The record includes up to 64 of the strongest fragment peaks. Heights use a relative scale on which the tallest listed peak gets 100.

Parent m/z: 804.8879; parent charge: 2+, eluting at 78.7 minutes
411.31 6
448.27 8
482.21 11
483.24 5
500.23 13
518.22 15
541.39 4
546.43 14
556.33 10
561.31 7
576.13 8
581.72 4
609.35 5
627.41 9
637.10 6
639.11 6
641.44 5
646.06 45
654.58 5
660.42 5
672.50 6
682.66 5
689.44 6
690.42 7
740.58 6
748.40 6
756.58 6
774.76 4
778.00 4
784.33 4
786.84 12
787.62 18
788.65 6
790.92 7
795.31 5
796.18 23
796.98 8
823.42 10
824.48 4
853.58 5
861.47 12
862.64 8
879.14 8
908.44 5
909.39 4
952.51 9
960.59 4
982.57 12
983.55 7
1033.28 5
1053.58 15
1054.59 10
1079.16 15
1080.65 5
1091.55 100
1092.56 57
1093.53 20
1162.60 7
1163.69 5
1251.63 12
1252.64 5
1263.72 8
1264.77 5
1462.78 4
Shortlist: {"ESETAPGNYVLC[Propionamide]VR": "70%", "anything else": "30%"}
Precursor neutral mass: 1607.761 Da
Fragment matches:
* 448.27 = y3
* 500.23 = b5-H2O
* 518.22 = b5
* 546.43 = y9^2
* 561.31 = y4
* 660.42 = y5
* 740.58 = y13^2
* 796.18 = prec-H2O^2
* 823.42 = y6
* 824.48 = y6 iso1
* 1091.55 = y9
* 1092.56 = y9 iso1
* 1162.60 = y10
* 1163.69 = y10 iso1
* 1263.72 = y11
* 1264.77 = y11 iso1
* 1462.78 = y13-NH3

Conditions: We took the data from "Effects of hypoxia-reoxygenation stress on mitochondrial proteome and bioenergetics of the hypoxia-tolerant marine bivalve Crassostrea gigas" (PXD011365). Sample origin: Magallana gigas. Sample conditions: material: gill mitochondria; extract: phosphoprotein-enriched mitochondrial proteins. Proteins were cut into peptides with trypsin. Note that fragmentation was by CID. Fragment masses are of low resolution, good to about 0.5 m/z.